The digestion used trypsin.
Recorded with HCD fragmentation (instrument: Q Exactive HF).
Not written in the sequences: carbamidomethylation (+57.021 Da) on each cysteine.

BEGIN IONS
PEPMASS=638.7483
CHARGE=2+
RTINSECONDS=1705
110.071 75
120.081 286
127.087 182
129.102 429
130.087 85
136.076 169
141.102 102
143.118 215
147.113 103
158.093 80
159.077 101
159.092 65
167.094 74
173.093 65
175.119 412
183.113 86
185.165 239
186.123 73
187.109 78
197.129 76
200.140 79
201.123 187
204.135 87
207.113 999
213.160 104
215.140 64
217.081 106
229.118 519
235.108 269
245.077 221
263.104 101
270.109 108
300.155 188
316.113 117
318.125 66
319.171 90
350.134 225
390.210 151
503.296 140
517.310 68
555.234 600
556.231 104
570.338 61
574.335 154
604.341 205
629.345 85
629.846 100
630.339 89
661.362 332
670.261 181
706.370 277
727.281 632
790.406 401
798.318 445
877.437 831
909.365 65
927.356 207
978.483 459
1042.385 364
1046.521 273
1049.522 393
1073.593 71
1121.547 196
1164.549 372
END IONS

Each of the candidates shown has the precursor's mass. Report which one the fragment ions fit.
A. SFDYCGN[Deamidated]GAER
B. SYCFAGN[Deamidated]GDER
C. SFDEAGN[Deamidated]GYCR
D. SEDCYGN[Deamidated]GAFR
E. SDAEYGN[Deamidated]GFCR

Choice C, SFDEAGN[Deamidated]GYCR. Matched b and y ion counts: 5 for A, 1 for B, 9 for C, 2 for D and 1 for E.

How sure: 99%
Assigned peaks: imm(F) at 120.08 | imm(Y) at 136.08 | y(1)-NH3 at 158.09 | y(1) at 175.12 | a(2) at 207.11 | b(2) at 235.11 | internal-DEA at 316.11 | y(2)-NH3 at 318.13 | b(3) at 350.13 | y(4) at 555.23 | y(5) at 670.26 | y(6) at 727.28 | y(7) at 798.32 | y(8) at 927.36 | y(9) at 1042.39